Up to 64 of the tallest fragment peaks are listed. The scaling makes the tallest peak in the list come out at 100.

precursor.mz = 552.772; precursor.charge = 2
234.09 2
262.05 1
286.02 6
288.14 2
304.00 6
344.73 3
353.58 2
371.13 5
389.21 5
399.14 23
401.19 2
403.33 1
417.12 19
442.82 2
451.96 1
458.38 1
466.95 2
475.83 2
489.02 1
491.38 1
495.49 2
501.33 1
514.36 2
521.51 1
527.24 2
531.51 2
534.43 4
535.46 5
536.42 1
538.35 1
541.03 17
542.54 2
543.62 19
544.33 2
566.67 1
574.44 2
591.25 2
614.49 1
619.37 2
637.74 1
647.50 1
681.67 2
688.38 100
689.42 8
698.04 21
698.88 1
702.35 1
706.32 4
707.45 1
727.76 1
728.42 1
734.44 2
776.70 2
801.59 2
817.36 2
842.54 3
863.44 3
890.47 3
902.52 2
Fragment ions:
y2 288.14
y4 534.43
y6 688.38
y6^2 344.73
b3 304.00
b4 417.12
b5 514.36
b3-H2O 286.02
b4-H2O 399.14
a4 389.21
prec-H2O^2 543.62
y6 13C 689.42
Candidate: SDTIPGMDIR, probability 0.99
Mods: none
Formula: C45H77N13O17S
Calculated mass: 1103.5281 Da
Bonds covered: 5 of 9
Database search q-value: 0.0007
Neutral mass: 1103.529 Da

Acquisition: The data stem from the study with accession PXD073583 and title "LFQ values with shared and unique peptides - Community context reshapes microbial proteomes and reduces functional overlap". Sample details: medium: YCFA medium. Proteins were subjected to digestion with trypsin. How were the ions fragmented? By CID. Fragment tolerance: 0.5 m/z.